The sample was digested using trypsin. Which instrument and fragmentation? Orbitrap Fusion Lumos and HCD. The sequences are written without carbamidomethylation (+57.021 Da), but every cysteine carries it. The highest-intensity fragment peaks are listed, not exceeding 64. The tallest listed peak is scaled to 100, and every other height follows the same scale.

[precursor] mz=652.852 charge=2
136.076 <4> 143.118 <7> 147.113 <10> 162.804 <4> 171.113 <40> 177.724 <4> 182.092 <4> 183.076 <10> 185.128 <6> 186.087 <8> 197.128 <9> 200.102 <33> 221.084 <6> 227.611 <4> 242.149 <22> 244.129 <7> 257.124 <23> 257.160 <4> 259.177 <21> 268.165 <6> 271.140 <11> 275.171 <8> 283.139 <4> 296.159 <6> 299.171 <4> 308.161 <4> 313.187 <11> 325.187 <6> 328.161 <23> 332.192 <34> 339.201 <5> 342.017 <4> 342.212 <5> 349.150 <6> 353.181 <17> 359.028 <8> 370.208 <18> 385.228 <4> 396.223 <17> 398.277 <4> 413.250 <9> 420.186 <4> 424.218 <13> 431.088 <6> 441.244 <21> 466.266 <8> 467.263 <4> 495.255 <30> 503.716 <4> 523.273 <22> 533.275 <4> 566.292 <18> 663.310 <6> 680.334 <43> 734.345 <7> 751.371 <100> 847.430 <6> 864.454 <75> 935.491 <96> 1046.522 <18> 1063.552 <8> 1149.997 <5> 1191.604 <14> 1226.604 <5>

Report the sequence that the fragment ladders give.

In neutral form, the 2+ precursor at m/z 652.852 has a mass of 1303.689 Da.

y ladder, starting at 19.018 for water plus a proton, read from the C-terminus:
y1 147.113: +128.095 = K
y2 275.171: +128.058 = Q
y3 332.192: +57.021 = G
y4 495.255: +163.063 = Y
y5 566.292: +71.037 = A
y6 680.334: +114.042 = N
y7 751.371: +71.037 = A
y8 864.454: +113.083 = L/I
y9 935.491: +71.037 = A
y10 1063.552: +128.061 = Q
y? 1191.604: +128.052 = a gap that could be Q, or A + G
Spacing between the final y ion and MH+: 113.09 = L/I

The b series is read from the N-terminus and starts from a proton (1.007):
b2 171.113: +170.106 = a gap that could be A + V, or G + L/I
b3 242.149: +71.036 = A
b4 370.208: +128.059 = Q
b5 441.244: +71.036 = A

The complement of y 1191.604 lies 57.01 from b 171.113: G

The matched peptide is LGAQALANAYGQK, calculated mass 1303.688 Da. Telling L from I takes more than these masses.

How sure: 99%
Annotation:
* 751.371 = y7
* 935.491 = y9
* 864.454 = y8
* 680.334 = y6
* 171.113 = b2
* 332.192 = y3
* 200.102 = internal-AQ
* 495.255 = y4
* 328.161 = internal-GAQA
* 257.124 = internal-GAQ
* 242.149 = b3
* 441.244 = b5
* 566.292 = y5
* 370.208 = b4
* 1046.522 = y10-NH3
* 353.181 = b4-NH3
* 1191.604 = y12
* 424.218 = b5-NH3
* 271.140 = internal-AQA
* 313.187 = internal-QAL
* 147.113 = y1
* 413.250 = a5
* 186.087 = internal-AN
* 1063.552 = y10
* 275.171 = y2
* 143.118 = a2
* 734.345 = y7-NH3
* 349.150 = internal-NAY
* 847.430 = y8-NH3
* 663.310 = y6-NH3
* 185.128 = internal-AL
* 342.212 = a4
* 257.160 = y2-H2O
* 136.076 = immonium Y
* 420.186 = internal-ANAY
* 299.171 = internal-LAN